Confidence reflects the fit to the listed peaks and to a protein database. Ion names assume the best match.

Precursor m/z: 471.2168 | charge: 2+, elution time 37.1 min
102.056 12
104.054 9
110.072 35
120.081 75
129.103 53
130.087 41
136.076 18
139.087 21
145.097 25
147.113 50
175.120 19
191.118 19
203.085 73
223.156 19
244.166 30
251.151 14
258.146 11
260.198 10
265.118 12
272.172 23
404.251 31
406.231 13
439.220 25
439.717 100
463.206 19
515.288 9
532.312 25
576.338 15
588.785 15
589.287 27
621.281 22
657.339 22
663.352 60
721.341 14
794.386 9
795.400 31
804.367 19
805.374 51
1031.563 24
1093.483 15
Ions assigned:
147.113: y1
260.198: y2
404.251: y4
532.312: y5
663.352: y6
794.386: y7
129.103: y1-H2O
130.087: y1-NH3
515.288: y5-NH3
258.146: y5-NH3^2
439.220: prec-CH4SO^2
104.054: Imm-M
Proposed sequence: M[Oxidation]MMQSGLK, 95%
Modified residues: oxidation on M1
Formula: C37H68N10O12S3
Monoisotopic mass: 940.4180 Da
Mass error: +1.1 ppm
Matched intensity: 30%
Protein: ADP/ATP translocase (Ant2, O62526)
Location: 247-254
Order not fixed by the main ion series: S5-G6

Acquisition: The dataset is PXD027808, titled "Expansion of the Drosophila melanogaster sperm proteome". The biological source of the sample is Drosophila melanogaster. Proteolytic enzyme: trypsin. The mass spectrometer used for acquisition was Q Exactive.